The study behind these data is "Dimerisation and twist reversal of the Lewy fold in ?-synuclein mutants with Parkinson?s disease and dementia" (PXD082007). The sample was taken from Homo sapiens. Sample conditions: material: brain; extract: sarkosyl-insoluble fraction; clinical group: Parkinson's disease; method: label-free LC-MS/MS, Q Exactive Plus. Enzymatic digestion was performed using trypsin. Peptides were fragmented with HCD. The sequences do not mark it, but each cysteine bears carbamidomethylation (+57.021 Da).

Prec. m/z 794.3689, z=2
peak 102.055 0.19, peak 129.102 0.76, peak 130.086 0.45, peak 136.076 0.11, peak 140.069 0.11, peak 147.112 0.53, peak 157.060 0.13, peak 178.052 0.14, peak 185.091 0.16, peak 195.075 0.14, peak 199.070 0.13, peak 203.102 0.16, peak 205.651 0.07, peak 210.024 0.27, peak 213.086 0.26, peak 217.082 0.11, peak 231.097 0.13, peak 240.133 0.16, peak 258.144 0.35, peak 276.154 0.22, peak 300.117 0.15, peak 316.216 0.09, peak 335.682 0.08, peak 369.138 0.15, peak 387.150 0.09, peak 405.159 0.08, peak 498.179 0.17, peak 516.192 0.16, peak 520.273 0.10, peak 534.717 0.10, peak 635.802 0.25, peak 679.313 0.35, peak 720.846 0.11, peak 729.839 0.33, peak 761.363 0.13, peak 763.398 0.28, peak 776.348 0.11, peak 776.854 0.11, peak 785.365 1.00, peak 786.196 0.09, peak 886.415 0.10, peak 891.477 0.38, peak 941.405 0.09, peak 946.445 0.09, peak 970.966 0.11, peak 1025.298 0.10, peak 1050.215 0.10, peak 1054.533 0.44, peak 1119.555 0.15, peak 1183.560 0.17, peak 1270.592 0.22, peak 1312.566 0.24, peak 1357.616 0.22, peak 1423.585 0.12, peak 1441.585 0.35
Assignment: ETSSEYQSRMLEK
Conf.: 0.99
Monoisotopic mass: 1586.7246 Da
Precursor mass error: -0.9 ppm
Backbone bonds with an ion: 10 of 12
From protein: Histamine N-methyltransferase (HNMT, P50135)
Taxon: Homo sapiens
Precursor neutral mass: 1586.723 Da
Order not fixed by the main ion series: S8-R9, M10-L11
Annotated peaks:
147.112  y1
276.154  y2
520.273  y4
763.398  y6
891.477  y7
1054.533  y8
1183.560  y9
1270.592  y10
635.802  y10++
1357.616  y11
679.313  y11++
729.839  y12++
231.097  b2
405.159  b4
534.717  b9++
1312.566  b11
1441.585  b12
129.102  y1-H2O
130.086  y1-NH3
258.144  y2-H2O
720.846  y12-H2O++
213.086  b2-H2O
300.117  b3-H2O
387.150  b4-H2O
516.192  b5-H2O
1423.585  b12-H2O
102.055  a1
203.102  a2
785.365  prec-H2O++
136.076  Y immonium